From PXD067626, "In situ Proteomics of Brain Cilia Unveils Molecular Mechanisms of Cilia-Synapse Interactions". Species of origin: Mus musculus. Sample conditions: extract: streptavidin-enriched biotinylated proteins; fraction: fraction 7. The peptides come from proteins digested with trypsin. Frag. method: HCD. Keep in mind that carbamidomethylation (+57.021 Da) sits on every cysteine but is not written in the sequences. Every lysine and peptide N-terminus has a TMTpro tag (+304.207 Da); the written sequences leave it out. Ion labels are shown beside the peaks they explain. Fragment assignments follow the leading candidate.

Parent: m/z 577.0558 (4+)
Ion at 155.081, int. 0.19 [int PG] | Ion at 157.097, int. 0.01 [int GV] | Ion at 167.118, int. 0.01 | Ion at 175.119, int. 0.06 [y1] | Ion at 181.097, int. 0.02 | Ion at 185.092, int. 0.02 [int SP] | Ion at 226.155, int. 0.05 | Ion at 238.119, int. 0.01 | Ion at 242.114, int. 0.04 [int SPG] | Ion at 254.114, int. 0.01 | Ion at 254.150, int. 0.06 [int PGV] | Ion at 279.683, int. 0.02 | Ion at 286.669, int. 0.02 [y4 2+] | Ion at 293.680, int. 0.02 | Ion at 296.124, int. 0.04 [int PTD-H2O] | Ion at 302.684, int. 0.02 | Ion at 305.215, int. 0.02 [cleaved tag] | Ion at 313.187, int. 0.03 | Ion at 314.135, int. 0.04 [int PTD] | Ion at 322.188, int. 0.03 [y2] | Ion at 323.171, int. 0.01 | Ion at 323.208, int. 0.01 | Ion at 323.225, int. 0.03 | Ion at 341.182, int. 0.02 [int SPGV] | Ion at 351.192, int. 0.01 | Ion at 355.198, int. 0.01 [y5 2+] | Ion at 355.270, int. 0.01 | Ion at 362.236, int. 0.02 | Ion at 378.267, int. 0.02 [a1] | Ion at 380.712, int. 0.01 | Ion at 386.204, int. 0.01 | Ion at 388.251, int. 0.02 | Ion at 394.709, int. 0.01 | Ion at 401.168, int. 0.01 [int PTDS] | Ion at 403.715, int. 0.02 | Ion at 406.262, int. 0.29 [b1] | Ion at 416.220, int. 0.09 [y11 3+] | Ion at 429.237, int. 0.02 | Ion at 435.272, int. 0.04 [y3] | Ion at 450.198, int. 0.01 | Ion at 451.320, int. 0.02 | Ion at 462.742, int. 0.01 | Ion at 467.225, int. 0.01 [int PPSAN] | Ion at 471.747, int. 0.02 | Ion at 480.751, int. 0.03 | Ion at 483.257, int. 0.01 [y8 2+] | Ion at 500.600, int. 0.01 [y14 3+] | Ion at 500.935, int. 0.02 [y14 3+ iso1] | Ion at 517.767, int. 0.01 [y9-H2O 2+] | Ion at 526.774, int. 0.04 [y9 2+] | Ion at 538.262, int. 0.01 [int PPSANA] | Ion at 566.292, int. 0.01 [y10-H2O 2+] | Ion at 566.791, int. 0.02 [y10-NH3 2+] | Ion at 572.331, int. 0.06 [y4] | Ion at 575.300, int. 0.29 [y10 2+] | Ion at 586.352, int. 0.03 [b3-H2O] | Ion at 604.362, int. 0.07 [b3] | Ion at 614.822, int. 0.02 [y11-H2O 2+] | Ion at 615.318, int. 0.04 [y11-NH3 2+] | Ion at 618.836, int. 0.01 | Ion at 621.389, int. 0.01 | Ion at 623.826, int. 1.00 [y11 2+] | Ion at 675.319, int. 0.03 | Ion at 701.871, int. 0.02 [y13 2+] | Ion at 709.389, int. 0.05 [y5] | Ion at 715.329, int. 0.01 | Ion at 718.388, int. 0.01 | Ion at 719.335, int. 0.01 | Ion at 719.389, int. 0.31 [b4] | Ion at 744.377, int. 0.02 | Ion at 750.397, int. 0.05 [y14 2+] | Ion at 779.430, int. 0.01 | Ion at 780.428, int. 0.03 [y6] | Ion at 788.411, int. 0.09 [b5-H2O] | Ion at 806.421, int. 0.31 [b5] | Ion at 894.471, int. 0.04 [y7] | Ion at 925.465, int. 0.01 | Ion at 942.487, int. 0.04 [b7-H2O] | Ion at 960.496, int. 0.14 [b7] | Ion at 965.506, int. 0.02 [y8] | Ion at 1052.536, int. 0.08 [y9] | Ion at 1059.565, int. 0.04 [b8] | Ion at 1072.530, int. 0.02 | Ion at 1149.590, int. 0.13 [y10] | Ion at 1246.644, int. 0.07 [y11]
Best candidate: TPTDSPGVPPSANAHHLFR
Estimated probability: 99%
Modifications: only the fixed ones
Elemental formula: C96[13C]7H158N28[15N]2O30
Precursor error: +0.2 ppm
Backbone bonds with an ion: 17 of 18
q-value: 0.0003
Residues whose order the peaks leave open: P2-T3